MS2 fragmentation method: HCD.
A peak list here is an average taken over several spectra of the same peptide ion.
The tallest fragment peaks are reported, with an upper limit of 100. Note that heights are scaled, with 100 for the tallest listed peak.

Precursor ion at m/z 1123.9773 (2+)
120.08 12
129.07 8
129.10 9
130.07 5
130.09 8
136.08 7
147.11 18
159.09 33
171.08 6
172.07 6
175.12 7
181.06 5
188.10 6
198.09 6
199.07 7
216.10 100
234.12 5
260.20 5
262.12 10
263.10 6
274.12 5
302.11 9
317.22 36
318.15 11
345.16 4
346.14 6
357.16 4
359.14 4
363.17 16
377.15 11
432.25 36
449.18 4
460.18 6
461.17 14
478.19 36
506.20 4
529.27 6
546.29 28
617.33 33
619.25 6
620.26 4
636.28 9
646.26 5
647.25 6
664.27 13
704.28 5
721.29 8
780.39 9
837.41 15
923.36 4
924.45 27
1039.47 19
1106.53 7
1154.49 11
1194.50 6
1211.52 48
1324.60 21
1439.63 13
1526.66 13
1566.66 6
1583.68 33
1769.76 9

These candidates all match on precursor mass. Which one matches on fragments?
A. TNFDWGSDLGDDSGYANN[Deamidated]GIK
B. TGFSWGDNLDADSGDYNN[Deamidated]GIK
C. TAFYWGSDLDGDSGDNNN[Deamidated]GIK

A, which is TNFDWGSDLGDDSGYANN[Deamidated]GIK. Matched b and y ion counts: 23 for A, 7 for B and 5 for C.

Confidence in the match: firm, 99%
Interpreted peaks:
120.08  imm F
129.10  y1-H2O+
130.09  y1-NH3+
136.08  imm Y
147.11  y1+
159.09  imm W
188.10  a2+
198.09  b2-H2O+
199.07  b2-NH3+
216.10  b2+
234.12  internal-NF-CO
260.20  y2+
262.12  internal-NF
263.10  internal-FD
274.12  internal-DW-CO
302.11  internal-DW
317.22  y3+
345.16  b3-H2O+
346.14  b3-NH3+
359.14  internal-DWG
363.17  b3+
377.15  internal-NFD
432.25  y4+
449.18  internal-FDW
460.18  b4-H2O+
461.17  b4-NH3+
478.19  b4+
506.20  internal-FDWG
529.27  y5-NH3+
546.29  y5+
617.33  y6+
636.28  a5+
646.26  b5-H2O+
647.25  b5-NH3+
664.27  b5+
721.29  b6+
780.39  y7+
837.41  y8+
923.36  b8+
924.45  y9+
1039.47  y10+
1154.49  y11+
1194.50  y12-NH3+
1211.52  y12+
1324.60  y13+
1439.63  y14+
1526.66  y15+
1566.66  y16-NH3+
1583.68  y16+
1769.76  y17+